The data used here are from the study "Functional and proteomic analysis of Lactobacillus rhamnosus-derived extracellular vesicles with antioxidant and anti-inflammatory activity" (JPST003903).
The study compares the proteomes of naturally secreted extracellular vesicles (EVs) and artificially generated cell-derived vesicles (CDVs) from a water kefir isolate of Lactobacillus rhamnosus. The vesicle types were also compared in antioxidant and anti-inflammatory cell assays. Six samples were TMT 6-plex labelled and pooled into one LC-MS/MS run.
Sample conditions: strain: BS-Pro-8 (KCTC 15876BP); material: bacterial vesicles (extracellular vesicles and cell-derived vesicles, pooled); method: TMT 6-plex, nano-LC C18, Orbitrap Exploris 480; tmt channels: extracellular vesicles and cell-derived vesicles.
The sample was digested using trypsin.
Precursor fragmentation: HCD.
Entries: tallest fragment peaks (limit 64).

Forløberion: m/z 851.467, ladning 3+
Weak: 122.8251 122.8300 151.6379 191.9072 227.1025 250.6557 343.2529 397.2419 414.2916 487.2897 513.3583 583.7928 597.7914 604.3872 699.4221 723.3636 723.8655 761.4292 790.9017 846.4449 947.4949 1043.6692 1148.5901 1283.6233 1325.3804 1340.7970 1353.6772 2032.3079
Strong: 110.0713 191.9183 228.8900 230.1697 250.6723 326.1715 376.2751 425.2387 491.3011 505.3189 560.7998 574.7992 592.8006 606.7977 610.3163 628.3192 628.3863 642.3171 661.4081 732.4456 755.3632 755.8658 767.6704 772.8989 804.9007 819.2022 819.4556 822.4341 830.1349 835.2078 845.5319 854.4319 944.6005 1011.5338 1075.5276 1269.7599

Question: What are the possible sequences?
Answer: {"(tmt)-IAVDAM(ox)GGDHAPEVVIAGVEK(tmt)": "secure, 99%"}

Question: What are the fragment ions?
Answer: [(110.0713, "H immonium"), (227.1025, "internal PE"), (230.1697, "cleaved tag"), (326.1715, "internal PEV"), (343.2529, "b1+"), (376.2751, "y1+"), (414.2916, "b2+"), (425.2387, "internal PEVV"), (505.3189, "y2+"), (513.3583, "b3+"), (597.7914, "b10-H2O++"), (604.3872, "y3+"), (606.7977, "b10++"), (628.3863, "b4+"), (642.3171, "b11++"), (661.4081, "y4+"), (699.4221, "b5+"), (732.4456, "y5+"), (755.3632, "b13++"), (755.8658, "b13++ 13C"), (804.9007, "b14++"), (830.1349, "p-CH4SO+++"), (845.5319, "y6+"), (854.4319, "b15++"), (944.6005, "y7+"), (1011.5338, "b9-CH4SO+"), (1043.6692, "y8+"), (1075.5276, "b9+"), (1148.5901, "b10-CH4SO+"), (1269.7599, "y10+"), (1283.6233, "b11+"), (1340.7970, "y11+")]

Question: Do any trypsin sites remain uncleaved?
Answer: No, none.